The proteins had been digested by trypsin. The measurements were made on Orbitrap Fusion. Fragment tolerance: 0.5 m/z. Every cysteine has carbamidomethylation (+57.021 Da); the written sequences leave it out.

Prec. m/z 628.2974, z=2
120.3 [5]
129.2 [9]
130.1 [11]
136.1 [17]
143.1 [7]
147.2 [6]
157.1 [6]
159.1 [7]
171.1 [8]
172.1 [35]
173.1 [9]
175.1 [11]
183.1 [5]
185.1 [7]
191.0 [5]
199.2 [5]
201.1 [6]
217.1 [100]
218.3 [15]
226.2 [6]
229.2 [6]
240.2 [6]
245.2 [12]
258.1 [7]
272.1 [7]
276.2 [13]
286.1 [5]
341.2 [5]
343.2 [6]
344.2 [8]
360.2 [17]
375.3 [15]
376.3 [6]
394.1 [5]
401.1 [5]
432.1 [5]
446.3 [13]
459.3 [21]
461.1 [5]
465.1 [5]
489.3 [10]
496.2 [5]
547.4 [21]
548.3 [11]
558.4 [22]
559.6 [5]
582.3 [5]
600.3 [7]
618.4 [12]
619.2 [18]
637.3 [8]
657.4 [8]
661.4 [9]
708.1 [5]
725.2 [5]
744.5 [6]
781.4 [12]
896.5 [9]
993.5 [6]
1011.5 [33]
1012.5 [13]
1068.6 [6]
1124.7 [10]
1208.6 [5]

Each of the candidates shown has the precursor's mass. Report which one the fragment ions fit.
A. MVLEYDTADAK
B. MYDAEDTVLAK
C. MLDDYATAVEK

Answer: C

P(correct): 99%
Peak identities: 217.1 = a2, 1011.5 = y9, 547.4 = y5, 619.2 = p-H2O++, 136.1 = Imm-Y, 360.2 = b3, 375.3 = y3, 446.3 = y4, 276.2 = y2, 1012.5 = y9 isotope, 618.4 = y6, 781.4 = y7, 245.2 = b2, 130.1 = y1-NH3, 1124.7 = y10, 129.2 = y1-H2O, 896.5 = y8, 258.1 = y2-H2O, 600.3 = y6-H2O, 343.2 = b3-NH3, 993.5 = y9-H2O, 147.2 = y1